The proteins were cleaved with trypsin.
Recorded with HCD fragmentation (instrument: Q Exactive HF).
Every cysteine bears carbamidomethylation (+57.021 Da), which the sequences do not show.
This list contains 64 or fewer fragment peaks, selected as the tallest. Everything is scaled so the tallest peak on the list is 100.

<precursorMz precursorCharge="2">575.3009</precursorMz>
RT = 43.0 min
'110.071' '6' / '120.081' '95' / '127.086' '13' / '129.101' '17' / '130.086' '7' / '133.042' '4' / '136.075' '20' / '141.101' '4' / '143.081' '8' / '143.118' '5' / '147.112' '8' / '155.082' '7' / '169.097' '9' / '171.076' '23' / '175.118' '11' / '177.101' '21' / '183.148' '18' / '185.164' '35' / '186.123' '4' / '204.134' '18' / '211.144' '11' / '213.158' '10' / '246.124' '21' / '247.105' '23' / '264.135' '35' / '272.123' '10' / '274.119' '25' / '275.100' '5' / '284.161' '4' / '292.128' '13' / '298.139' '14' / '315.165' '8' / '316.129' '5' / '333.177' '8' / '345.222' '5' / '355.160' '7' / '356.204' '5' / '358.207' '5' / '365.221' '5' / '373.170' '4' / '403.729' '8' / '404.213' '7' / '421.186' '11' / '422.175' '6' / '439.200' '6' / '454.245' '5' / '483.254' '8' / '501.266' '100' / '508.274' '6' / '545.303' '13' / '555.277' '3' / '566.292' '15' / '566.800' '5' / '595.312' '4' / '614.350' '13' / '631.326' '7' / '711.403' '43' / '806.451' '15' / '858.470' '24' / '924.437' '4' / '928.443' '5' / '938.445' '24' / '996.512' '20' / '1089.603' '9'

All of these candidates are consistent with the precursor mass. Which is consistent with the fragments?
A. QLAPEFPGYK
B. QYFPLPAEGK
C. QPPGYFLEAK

It's B: QYFPLPAEGK.

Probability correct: 99%
Assigned peaks:
y1 +K	147.11
y2 +G	204.13
y3 +E	333.18
y4 +A	404.21
y5 +P	501.27
y6 +L	614.35
y7 +P	711.40
y7 2+	356.20
y8 +F	858.47
b2 +QY	292.13
b3 +F	439.20
y1-H2O	129.10
y1-NH3	130.09
y2-H2O	186.12
y3-H2O	315.17
y5-H2O	483.25
b2-H2O	274.12
b2-NH3	275.10
b3-H2O	421.19
b3-NH3	422.18
b5-H2O	631.33
a2	264.14
precursor-H2O 2+	566.29
PA-CO internal	141.10
PA internal	169.10
PL-CO internal	183.15
PL internal	211.14
PAE internal	298.14
PAEG internal	355.16
PLPAE internal	508.27
imm F	120.08
imm Y	136.08